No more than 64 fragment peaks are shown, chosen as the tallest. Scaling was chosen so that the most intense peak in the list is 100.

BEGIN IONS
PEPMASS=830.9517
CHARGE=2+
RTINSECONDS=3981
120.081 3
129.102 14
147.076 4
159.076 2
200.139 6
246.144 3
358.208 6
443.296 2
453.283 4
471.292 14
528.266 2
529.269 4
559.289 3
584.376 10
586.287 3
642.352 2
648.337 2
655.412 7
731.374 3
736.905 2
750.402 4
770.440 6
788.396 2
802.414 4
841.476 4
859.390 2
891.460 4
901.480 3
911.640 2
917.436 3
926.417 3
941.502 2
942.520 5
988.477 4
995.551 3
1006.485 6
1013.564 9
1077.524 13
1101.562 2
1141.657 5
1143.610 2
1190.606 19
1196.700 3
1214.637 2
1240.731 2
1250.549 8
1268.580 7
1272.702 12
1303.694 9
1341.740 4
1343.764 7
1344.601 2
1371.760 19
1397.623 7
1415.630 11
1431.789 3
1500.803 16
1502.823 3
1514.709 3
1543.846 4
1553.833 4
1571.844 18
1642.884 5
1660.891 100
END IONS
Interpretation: SAAKILADATAKMVEAA 0.99
Modified residues: none | Calculated mass: 1659.8866 Da | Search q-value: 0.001 | From protein: Talin-1 (TLN1, Q9Y490) | Measured neutral mass: 1659.889 Da
Peak annotations: 1660.891 p, 1190.606 y12, 1371.760 b14, 1571.844 b16, 1500.803 b15, 471.292 b5, 1077.524 y11, 1272.702 b13, 584.376 b6, 1013.564 b11, 1303.694 y13, 655.412 b7, 1343.764 a14, 1006.485 y10, 358.208 b4, 200.139 internal-AK, 770.440 b8, 942.520 b10, 1141.657 b12, 453.283 b5-H2O, 1553.833 b16-H2O, 891.460 y9, 1543.846 a16, 988.477 y10-H2O, 802.414 y8-H2O, 841.476 b9, 995.551 b11-H2O, 1431.789 y14, 1502.823 y15, 648.337 y6, 443.296 a5, 159.076 b2

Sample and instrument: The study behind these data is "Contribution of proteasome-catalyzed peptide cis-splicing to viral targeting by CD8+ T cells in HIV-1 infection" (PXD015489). Sample: Homo sapiens. The study asks whether proteasome-catalyzed peptide cis-splicing generates HLA class I-bound HIV-1 epitopes on infected cells. HLA-I peptides were immunoprecipitated from HIV-1-infected and uninfected human cell lines (C8166 T cells and CD4.221 single HLA allele transfectants) and sequenced de novo by LC-MS/MS to find spliced viral peptides. Experimental condition: strain: C8166; material: T cell line cells; treatment: uninfected; extract: HLA class I-bound peptides (W6/32 immunoprecipitation). Digestion: none; peptides measured without protease treatment. The measurements were made on Orbitrap Fusion Lumos.